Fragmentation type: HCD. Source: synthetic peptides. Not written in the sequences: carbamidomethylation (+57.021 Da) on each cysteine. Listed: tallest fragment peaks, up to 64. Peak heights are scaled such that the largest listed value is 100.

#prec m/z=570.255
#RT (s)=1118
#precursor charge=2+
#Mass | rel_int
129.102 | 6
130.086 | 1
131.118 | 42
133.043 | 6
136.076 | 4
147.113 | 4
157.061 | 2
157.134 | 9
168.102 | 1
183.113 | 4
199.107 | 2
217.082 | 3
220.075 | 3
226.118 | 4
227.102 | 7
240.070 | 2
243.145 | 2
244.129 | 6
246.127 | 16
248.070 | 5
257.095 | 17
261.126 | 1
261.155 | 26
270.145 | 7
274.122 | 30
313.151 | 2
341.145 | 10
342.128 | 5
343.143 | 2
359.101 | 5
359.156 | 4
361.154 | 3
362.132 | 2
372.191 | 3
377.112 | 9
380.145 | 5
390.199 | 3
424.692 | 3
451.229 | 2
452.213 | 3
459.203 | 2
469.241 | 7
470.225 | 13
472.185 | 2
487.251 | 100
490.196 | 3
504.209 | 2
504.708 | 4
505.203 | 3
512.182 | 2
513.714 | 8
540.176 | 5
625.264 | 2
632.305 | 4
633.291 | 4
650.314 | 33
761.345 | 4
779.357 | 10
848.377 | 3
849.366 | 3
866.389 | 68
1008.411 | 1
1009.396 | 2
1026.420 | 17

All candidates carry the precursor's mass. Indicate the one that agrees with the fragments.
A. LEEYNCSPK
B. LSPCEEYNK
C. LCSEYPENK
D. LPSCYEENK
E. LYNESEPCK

C (LCSEYPENK).

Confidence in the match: firm
Peak labels: 129.102 y1-18, 130.086 y1-17, 133.043 immonium C(cam), 136.076 immonium Y, 147.113 y1, 199.107 internal-PE-28, 217.082 internal-SE, 220.075 internal-CS-28, 227.102 internal-PE, 243.145 y2-18, 244.129 y4^2, 246.127 a2, 248.070 internal-CS, 261.126 internal-YP, 261.155 y2, 274.122 b2, 341.145 internal-PEN, 343.143 b3-18, 359.101 internal-CSE-18, 361.154 b3, 362.132 internal-SEY-18, 372.191 y3-18, 377.112 internal-CSE, 380.145 internal-SEY, 390.199 y3, 424.692 y7-18^2, 469.241 y4-18, 470.225 y4-17, 472.185 b4-18, 487.251 y4, 490.196 b4, 504.209 internal-YPEN, 504.708 y8-18^2, 505.203 y8-17^2, 513.714 y8^2, 540.176 internal-CSEY, 632.305 y5-18, 633.291 y5-17, 650.314 y5, 761.345 y6-18, 779.357 y6, 848.377 y7-18, 849.366 y7-17, 866.389 y7, 1008.411 y8-18, 1009.396 y8-17, 1026.420 y8